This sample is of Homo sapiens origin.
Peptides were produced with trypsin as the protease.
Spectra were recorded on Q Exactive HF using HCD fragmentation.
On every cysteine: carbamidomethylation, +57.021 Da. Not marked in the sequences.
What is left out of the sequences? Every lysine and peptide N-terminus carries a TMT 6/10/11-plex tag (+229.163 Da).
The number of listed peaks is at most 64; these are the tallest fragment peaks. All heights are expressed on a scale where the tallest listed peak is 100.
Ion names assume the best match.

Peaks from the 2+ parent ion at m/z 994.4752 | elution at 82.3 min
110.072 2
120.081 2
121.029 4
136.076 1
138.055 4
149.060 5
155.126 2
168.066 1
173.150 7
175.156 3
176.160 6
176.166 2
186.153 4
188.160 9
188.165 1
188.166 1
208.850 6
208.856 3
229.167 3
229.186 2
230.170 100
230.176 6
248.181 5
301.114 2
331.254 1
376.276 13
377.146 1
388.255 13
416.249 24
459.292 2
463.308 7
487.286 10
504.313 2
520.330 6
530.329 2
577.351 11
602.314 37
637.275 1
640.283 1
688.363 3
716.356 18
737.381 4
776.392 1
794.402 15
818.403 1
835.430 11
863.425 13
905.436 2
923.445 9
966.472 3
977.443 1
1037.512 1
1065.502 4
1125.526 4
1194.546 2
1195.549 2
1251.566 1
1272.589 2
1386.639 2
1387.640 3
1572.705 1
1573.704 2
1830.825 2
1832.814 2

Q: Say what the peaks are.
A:
imm(F): 120.08
tag ion: 230.17
internal ADN: 301.11
y1: 376.28
internal DNF: 377.15
a1: 388.26
b1: 416.25
a2: 459.29
y2: 463.31
b2: 487.29
y3: 520.33
y4: 577.35
b3: 602.31
a4: 688.36
b4: 716.36
y5: 737.38
y6-H2O: 776.39
y6: 794.40
a5: 835.43
b5: 863.43
y7-H2O: 905.44
y7: 923.45
b6-NH3: 977.44
a7: 1037.51
b7: 1065.50
y9: 1125.53
b8: 1194.55
b8 M+1: 1195.55
b9: 1251.57
y10: 1272.59
y11: 1386.64
y11 M+1: 1387.64
y13: 1572.71
y13 M+1: 1573.70

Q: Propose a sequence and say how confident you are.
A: {"WADNFMAEGCGGSK": "99%"}

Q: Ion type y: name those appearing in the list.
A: y1, y2, y3, y4, y5, y6, y7, y9, y10, y11 and y13.

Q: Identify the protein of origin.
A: Solute carrier family 35 member F6 (SLC35F6, Q8N357), residues 27 to 40.

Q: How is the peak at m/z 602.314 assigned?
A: The ion b3 gives the peak at m/z 602.314; it corresponds to the first 3 residues (WAD), charge 1+.